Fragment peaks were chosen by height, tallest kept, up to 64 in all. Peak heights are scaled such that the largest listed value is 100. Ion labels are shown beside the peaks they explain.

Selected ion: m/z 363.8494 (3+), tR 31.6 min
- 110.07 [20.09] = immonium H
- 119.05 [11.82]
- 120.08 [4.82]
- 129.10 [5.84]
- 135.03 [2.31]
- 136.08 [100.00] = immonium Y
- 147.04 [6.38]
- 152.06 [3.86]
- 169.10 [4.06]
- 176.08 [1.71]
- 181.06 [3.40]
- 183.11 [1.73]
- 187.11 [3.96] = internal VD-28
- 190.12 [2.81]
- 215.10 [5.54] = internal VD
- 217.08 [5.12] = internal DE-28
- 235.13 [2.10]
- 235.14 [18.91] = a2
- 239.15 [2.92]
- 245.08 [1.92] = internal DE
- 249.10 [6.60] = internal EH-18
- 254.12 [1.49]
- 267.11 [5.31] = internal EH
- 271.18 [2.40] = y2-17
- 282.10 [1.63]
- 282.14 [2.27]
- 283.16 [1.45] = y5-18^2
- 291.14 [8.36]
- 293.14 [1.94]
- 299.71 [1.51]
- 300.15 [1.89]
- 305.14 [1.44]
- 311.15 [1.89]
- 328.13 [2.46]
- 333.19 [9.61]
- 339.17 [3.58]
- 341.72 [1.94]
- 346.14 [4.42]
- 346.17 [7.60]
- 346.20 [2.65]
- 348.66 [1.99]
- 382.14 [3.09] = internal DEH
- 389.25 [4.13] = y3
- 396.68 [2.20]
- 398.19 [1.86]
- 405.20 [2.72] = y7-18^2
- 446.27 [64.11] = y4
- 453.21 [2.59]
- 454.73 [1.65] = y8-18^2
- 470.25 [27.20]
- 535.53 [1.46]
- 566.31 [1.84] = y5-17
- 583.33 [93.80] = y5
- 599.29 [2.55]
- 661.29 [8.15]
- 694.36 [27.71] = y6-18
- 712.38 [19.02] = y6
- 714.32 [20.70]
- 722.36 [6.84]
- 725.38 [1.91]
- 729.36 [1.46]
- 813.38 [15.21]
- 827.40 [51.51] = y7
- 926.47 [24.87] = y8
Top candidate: YVDEHGTRL (99%)
Modifications: none
Formula: C47H72N14O16
Theoretical neutral mass: 1088.5251 Da
Precursor error: +1.2 ppm
Bonds covered: 6 of 8
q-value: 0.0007
Protein match: Proteasome subunit beta type-8 (PSMB8, P28062)
Species: Homo sapiens
Residues whose order the peaks leave open: T7-L9

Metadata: Species of origin: Homo sapiens. Sample details: material: primary tumor tissue (large intestine); clinical group: colorectal adenocarcinoma; extract: HLA class I peptides (W6/32 immunoprecipitation). The workflow contained no protease digestion step. Which instrument? Orbitrap Ascend.